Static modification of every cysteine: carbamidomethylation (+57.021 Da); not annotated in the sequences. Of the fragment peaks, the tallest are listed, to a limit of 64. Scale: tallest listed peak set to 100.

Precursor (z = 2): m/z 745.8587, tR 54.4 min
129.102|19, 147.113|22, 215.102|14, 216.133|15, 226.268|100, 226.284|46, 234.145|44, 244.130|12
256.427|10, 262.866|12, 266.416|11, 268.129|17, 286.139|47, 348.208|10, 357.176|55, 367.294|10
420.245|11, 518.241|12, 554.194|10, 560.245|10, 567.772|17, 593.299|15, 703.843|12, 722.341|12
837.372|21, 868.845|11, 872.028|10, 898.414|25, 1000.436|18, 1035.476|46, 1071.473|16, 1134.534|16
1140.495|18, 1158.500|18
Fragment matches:
y1 +K	147.113
y2 +S	234.145
y4 +SV	420.245
y8	898.414
y9 +H	1035.476
y9^2+	518.241
y10 +V	1134.534
y10^2+	567.772
b2 +[Acetyl]-AT	215.102
b3 +A	286.139
b4 +A	357.176
b6 +VH	593.299
b7 +E	722.341
b8 +D	837.372
b9 +Y	1000.436
b10 +A	1071.473
b11 +S	1158.500
y1-18	129.102
y2-18	216.133
b3-18	268.129
b11-18	1140.495
int. TAA	244.130
Call: [Acetyl]-ATAAVHEDYASVSK (prob. 99%)
Molecular formula: C64H99N17O24
Share of listed intensity explained: 66%
Organism: Chlamydomonas reinhardtii

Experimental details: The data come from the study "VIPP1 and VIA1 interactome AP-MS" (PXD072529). The study covers Synechocystis sp. PCC 6803 and Chlamydomonas reinhardtii. The sample: extract: co-immunoprecipitation eluate, in-gel trypsin digest. Peptides were produced with trypsin as the protease. MS2 fragmentation method: HCD.